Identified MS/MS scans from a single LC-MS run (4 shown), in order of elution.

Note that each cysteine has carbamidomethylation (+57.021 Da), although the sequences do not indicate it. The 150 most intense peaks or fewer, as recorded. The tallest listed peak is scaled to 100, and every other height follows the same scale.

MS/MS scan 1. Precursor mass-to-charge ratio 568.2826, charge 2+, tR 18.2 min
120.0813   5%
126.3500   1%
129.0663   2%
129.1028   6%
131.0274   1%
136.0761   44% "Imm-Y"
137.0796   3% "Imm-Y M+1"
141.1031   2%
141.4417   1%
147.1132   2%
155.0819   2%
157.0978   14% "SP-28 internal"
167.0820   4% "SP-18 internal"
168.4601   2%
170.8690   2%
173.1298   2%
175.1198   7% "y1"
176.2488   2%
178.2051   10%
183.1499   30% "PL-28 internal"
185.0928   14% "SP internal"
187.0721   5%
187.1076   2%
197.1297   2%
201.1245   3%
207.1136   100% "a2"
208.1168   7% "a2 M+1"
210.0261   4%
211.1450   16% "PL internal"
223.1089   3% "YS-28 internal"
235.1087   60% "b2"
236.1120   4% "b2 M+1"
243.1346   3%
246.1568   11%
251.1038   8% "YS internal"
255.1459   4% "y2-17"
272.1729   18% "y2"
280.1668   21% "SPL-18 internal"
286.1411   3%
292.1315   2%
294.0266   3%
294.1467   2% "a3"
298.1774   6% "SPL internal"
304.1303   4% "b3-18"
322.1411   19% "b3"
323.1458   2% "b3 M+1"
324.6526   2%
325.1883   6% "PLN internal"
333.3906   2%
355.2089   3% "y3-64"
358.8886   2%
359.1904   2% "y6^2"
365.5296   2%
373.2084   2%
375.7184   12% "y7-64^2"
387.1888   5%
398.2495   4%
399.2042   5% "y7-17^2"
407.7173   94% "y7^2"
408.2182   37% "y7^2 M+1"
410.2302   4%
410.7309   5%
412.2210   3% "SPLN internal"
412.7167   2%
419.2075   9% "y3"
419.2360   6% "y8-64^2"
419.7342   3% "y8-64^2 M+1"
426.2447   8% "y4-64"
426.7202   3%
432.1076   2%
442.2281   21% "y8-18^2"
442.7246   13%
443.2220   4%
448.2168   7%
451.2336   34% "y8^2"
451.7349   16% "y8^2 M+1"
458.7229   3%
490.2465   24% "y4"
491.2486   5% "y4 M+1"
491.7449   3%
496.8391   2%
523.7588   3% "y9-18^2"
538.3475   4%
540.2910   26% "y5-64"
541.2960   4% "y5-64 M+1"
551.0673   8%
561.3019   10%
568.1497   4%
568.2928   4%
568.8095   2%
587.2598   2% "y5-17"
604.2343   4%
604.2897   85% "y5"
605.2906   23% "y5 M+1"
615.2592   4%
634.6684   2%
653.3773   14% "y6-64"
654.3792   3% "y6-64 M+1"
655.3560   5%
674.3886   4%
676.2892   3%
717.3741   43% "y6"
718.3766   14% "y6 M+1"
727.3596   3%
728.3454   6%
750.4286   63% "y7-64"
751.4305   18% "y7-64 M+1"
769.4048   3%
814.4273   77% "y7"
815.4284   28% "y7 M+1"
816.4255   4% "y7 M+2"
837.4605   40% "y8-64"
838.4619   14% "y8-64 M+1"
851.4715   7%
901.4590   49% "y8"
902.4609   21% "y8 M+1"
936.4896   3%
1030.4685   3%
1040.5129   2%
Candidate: AYSPLNAM(ox)PR (0.99)
Mods: oxidation on M8
Share of listed intensity explained: 84%
Cleavages seen: 8 of 9

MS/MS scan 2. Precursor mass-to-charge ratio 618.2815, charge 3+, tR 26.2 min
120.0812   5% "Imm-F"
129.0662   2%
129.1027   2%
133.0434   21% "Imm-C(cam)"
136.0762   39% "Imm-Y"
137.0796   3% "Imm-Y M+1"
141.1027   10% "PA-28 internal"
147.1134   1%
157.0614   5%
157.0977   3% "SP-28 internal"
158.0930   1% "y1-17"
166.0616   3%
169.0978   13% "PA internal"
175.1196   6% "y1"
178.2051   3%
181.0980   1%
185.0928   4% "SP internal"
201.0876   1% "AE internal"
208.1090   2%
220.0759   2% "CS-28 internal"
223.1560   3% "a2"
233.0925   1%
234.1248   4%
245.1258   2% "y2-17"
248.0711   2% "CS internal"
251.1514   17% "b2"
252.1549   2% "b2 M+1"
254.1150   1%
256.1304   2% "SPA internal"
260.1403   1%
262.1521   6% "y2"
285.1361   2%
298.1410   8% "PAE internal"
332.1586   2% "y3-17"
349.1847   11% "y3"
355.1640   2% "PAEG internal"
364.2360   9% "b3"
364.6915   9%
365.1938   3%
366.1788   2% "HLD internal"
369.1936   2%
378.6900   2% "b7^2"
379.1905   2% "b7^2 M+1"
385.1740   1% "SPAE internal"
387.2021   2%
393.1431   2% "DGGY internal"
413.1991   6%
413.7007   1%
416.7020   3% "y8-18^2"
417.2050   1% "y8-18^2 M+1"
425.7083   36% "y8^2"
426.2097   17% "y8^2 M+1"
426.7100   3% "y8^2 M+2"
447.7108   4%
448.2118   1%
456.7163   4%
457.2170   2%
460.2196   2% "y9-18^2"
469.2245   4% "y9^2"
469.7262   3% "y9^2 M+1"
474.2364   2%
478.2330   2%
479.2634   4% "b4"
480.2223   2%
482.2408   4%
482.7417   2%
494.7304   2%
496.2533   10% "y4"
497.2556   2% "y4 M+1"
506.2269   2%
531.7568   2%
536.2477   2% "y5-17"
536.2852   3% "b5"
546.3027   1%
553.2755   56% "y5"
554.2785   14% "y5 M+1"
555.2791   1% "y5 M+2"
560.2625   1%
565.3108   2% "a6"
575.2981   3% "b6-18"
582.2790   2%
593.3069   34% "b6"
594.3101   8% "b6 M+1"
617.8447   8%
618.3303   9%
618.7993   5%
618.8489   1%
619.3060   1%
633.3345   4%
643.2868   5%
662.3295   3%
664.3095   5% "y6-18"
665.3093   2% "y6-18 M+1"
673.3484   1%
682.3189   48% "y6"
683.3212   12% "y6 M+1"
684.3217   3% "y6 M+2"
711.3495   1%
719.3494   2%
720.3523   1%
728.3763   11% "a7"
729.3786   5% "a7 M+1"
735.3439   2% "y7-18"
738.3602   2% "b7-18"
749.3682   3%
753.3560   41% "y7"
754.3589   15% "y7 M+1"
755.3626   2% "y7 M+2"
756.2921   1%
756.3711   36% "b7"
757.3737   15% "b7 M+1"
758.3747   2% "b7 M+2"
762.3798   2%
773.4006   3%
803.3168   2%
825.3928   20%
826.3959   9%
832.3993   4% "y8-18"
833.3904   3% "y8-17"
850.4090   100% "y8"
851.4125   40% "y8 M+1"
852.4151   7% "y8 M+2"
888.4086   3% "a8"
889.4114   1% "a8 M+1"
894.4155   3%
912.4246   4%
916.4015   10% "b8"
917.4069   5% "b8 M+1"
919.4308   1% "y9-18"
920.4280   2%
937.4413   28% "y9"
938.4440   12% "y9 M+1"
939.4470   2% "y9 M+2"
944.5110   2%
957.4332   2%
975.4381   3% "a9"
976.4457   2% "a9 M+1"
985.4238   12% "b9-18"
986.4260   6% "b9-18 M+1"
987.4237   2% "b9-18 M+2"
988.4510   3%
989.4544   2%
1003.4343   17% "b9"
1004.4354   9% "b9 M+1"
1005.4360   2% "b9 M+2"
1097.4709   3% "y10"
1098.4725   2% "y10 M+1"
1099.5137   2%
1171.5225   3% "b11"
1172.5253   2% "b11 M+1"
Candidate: LHLDGGYCSPAEGFSSR (0.99)
Mods: only the fixed ones
Share of listed intensity explained: 82%
Cleavages seen: 15 of 16

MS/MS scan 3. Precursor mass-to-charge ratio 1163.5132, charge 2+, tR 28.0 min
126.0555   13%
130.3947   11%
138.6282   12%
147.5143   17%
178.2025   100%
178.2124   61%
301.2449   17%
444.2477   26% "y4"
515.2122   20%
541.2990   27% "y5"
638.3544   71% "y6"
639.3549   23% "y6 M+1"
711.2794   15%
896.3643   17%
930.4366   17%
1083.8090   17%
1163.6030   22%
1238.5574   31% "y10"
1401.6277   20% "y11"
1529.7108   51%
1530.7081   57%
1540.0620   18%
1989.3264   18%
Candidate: YVTM(ox)VENAYYYCNPPPAEK with an M+1 precursor (0.85)
Mods: oxidation on M4
Share of listed intensity explained: 29%
Cleavages seen: 5 of 18

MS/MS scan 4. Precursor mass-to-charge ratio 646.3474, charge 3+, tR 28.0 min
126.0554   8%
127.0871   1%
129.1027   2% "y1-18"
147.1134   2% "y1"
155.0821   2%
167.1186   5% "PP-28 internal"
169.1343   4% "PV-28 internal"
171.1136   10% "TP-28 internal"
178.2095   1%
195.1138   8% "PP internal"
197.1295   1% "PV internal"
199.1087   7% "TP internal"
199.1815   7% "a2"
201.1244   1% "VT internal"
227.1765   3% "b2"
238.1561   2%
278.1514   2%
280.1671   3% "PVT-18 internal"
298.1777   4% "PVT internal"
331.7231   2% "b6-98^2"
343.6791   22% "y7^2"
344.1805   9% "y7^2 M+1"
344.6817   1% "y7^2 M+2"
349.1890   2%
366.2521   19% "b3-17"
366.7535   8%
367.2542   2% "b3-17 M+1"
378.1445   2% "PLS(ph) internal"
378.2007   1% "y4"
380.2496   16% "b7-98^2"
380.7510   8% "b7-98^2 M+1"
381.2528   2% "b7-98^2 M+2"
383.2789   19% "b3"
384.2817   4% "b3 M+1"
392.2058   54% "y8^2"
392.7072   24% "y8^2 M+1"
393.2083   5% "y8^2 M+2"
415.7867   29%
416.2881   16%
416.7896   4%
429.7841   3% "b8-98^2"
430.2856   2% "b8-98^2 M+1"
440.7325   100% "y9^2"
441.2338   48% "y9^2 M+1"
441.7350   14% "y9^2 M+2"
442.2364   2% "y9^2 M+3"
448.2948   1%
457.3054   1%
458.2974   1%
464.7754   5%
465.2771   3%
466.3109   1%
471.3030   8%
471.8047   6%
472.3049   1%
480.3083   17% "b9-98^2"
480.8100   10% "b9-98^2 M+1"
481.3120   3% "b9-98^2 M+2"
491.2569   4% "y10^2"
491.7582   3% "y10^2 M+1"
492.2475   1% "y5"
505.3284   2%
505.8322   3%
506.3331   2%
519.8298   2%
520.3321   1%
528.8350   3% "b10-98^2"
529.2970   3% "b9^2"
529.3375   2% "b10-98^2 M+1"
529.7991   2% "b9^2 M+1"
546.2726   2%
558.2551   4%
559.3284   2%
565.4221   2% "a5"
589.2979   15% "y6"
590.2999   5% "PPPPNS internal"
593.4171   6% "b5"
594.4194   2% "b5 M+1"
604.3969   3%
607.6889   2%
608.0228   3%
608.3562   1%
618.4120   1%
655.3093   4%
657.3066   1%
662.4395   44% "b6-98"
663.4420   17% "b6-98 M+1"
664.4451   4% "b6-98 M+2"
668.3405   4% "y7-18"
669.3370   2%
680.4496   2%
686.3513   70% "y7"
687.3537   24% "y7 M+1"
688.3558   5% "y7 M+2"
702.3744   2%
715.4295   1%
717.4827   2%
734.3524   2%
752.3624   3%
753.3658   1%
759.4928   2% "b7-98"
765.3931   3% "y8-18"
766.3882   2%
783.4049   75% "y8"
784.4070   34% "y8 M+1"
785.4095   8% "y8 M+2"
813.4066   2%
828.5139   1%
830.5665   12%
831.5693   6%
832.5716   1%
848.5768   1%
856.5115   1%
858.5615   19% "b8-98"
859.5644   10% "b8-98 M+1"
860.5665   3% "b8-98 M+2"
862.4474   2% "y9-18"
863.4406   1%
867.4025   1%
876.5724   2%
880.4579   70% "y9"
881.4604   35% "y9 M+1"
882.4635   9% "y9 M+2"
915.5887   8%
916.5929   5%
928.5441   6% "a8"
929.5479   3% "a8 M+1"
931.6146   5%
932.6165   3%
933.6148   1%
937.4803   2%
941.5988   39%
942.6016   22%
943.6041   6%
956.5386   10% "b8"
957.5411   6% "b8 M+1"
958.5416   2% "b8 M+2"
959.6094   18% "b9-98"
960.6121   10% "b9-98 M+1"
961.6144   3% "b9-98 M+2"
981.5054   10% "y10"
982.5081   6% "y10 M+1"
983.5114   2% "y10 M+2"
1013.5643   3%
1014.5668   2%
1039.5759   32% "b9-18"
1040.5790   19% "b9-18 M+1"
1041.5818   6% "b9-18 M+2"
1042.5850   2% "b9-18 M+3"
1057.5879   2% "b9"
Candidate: LLRPLS(ph)PVTPPPPNSGSK (0.98)
Mods: phosphorylation on S6
Share of listed intensity explained: 79%
Cleavages seen: 11 of 17

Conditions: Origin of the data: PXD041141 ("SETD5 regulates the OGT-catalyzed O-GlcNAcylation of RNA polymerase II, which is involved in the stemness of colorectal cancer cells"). Taxonomy: Homo sapiens. Experimental condition: material: cells; genotype: overexpression of Flag-tagged SETD5 and OGT; treatment: Thiamet-G (OGA inhibitor); extract: anti-FLAG immunoprecipitation, SETD5 gel band in-gel tryptic digest. Protease for the digest: trypsin. These are HCD spectra acquired on Orbitrap Fusion Lumos.